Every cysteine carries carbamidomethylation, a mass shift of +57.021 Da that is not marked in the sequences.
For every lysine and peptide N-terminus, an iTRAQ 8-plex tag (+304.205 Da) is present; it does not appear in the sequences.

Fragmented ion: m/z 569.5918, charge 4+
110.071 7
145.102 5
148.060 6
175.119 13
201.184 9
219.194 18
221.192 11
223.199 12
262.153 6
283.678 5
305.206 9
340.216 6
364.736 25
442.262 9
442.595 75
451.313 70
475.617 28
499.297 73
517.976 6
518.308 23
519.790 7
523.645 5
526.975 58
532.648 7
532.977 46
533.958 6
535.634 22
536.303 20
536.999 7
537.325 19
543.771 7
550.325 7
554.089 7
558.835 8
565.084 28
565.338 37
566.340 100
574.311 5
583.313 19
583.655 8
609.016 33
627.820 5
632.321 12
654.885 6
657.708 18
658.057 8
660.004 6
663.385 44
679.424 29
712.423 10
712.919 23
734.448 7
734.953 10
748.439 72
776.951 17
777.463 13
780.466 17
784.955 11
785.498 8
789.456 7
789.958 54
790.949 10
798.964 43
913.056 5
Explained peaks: 451.313 = y1 +K; 566.340 = y2 +D; 283.678 = y2^2+; 679.424 = y3 +L; 340.216 = y3^2+; 780.466 = y4 +T; 663.385 = b6^2+; 442.595 = b6^3+; 712.919 = b7^2+ +V; 475.617 = b7^3+; 748.439 = b8^2+ +A; 499.297 = b8^3+; 798.964 = b9^2+ +T; 532.977 = b9^3+; 609.016 = b11^3+ +LD; 789.958 = b9-H2O^2+; 565.084 = precursor-H2O^4+; 565.338 = precursor-NH3^4+; 305.206 = whole tag
Best candidate: KRPGYDVATLDK, probable, 95%
PTMs: only the fixed ones
Molecular formula: C81[13C]21H171N26[15N]3O28
Matched intensity: 61%
Backbone bonds with an ion: 6 of 11

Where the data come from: Sample organism: Phaeodactylum tricornutum. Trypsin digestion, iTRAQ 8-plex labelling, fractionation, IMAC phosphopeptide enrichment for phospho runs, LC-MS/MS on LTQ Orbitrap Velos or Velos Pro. Sample details: material: cells; fraction: fraction 4. MS instrument: LTQ Orbitrap Velos.